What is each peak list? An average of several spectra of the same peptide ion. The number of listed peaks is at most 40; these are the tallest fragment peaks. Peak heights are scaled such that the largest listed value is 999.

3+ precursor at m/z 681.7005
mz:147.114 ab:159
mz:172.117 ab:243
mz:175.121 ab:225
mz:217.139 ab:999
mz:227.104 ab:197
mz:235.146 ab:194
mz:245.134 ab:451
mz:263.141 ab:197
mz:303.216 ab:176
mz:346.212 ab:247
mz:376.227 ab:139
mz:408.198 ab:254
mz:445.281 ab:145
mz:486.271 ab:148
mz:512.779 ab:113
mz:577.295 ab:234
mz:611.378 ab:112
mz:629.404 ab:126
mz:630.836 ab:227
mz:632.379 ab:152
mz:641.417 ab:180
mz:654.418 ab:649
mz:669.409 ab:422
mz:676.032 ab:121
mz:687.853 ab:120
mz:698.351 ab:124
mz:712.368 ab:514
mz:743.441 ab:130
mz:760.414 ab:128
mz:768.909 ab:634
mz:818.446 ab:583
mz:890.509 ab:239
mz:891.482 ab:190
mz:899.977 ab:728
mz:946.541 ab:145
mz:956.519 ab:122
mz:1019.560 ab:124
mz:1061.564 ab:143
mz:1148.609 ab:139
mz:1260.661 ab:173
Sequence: VRDKGLPEEEFNALVAQK
Assignment confidence: near certain, 99%
Mods: none
Chemical formula: C90H147N25O29
Monoisotopic mass: 2042.0797 Da
Assigned peaks:
147.114 y1
346.212 y3
445.281 y4
512.779 b9++
577.295 b10++
629.404 y6
641.417 a6
669.409 b6
676.032 p-NH3+++
687.853 y12++
743.441 y7
890.509 y8
1019.560 y9
1148.609 y10

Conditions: Sample species: Escherichia coli. The data were collected using HCD fragmentation.